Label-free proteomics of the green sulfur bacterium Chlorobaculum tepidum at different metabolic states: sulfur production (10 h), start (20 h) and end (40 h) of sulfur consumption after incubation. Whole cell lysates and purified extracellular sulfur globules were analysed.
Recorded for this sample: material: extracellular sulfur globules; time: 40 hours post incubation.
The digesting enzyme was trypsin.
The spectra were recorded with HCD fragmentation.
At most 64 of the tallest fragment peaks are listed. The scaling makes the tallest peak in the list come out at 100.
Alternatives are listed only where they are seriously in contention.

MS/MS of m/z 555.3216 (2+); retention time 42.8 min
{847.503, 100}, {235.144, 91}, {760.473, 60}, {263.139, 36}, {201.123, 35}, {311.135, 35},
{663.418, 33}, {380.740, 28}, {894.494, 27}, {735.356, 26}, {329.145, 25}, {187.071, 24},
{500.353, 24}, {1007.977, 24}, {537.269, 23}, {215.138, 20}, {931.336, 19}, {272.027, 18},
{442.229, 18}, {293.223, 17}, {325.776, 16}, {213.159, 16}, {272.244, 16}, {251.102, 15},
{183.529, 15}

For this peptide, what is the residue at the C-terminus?
R, that is, arginine.

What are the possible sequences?
VYSPYVLLR
ID confidence: 99%

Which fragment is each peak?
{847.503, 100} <y7>, {235.144, 91} <a2>, {760.473, 60} <y6>, {263.139, 36} <b2>, {201.123, 35} <?>, {311.135, 35} <?>,
{663.418, 33} <y5>, {380.740, 28} <y6^2+>, {894.494, 27} <?>, {735.356, 26} <?>, {329.145, 25} <?>, {187.071, 24} <?>,
{500.353, 24} <y4>, {1007.977, 24} <?>, {537.269, 23} <?>, {215.138, 20} <?>, {931.336, 19} <?>, {272.027, 18} <?>,
{442.229, 18} <?>, {293.223, 17} <?>, {325.776, 16} <?>, {213.159, 16} <int VL>, {272.244, 16} <?>, {251.102, 15} <int YS>,
{183.529, 15} <?>

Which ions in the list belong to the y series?
y4, y5, y6 and y7.

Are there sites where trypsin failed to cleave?
Missed cleavages: none.

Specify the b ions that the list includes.
b2.

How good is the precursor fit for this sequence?
The m/z calculates to 555.3213, so the error is +0.5 ppm.